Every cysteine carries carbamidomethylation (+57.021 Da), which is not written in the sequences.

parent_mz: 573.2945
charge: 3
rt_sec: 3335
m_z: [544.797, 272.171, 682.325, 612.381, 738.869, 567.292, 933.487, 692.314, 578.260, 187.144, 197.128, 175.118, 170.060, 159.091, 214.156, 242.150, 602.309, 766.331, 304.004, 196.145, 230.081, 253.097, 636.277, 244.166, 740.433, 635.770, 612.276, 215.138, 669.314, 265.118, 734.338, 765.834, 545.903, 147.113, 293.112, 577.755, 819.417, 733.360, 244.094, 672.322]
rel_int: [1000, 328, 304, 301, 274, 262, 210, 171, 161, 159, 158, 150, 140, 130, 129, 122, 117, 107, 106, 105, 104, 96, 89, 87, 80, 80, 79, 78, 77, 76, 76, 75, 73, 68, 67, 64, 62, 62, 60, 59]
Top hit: QLICDPSYVPDRVR
Posterior probability: 0.90
Modified residues: only the fixed ones; Theoretical neutral mass: 1716.8617 Da; Precursor mass error: -0.0 ppm; Bonds covered: 5 of 13; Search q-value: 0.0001; Order not fixed by the main ion series: Q1-L2, P6-V13
Annotated peaks: 175.118 (y1) | 197.128 (internal VP) | 214.156 (a2) | 242.150 (b2) | 544.797 (y9^2) | 567.292 (prec-H2O^3) | 602.309 (y10^2) | 612.276 (b5-H2O) | 682.325 (y11^2) | 738.869 (y12^2)

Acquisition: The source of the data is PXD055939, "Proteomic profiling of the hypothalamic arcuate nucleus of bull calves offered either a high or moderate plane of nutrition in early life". The sample derives from Bos taurus. The sample: material: hypothalamic arcuate nucleus. Digestion enzyme: trypsin. Spectra were acquired by HCD fragmentation; the instrument was Q Exactive HF.